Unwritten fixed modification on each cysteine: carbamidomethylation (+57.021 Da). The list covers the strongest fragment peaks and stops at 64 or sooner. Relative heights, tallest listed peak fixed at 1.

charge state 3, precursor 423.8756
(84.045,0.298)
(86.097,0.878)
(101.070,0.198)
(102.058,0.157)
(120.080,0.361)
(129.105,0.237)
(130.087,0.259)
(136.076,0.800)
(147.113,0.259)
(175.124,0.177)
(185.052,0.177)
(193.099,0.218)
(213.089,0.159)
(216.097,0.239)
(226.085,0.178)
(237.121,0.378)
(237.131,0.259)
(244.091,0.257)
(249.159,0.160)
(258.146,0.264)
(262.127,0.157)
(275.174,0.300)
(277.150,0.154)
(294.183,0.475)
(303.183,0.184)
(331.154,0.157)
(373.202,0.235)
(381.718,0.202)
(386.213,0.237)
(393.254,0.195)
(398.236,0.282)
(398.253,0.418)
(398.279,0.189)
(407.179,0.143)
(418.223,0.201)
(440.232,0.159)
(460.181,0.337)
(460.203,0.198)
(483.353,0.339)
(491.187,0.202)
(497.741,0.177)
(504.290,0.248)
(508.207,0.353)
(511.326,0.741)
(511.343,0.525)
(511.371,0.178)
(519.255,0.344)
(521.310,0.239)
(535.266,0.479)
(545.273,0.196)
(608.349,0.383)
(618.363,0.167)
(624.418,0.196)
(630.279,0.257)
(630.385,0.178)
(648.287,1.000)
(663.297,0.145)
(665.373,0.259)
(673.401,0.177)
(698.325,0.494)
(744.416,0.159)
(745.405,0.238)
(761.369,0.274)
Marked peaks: imm(E-H2O) at 84.05, imm(F) at 120.08, y1-NH3 at 130.09, imm(Y) at 136.08, y1 at 147.11, a2 at 237.12, y2-NH3 at 277.15, y2 at 294.18, y7-NH3++ at 373.20, y7++ at 381.72, y3 at 393.25, b4-NH3 at 491.19, y4-NH3 at 504.29, b4 at 508.21, y4 at 521.31, y5 at 608.35, y6 at 665.37, y7-H2O at 744.42, y7-NH3 at 745.41
Call: TYNEPGSQVFK
Reliability: near certain, 99%
Competing matches: n/a
PTMs: none; Molecular formula: C57H84N14O19; Theoretical neutral mass: 1268.6037 Da; Intensity explained: 31%; Bond coverage: 7 of 10; Species: Homo sapiens

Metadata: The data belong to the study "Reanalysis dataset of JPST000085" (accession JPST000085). This one is from Homo sapiens. Sample details: strain: 585A1 induced pluripotent stem cell line; material: cells. Proteolysis: trypsin. Which instrument? TripleTOF 5600.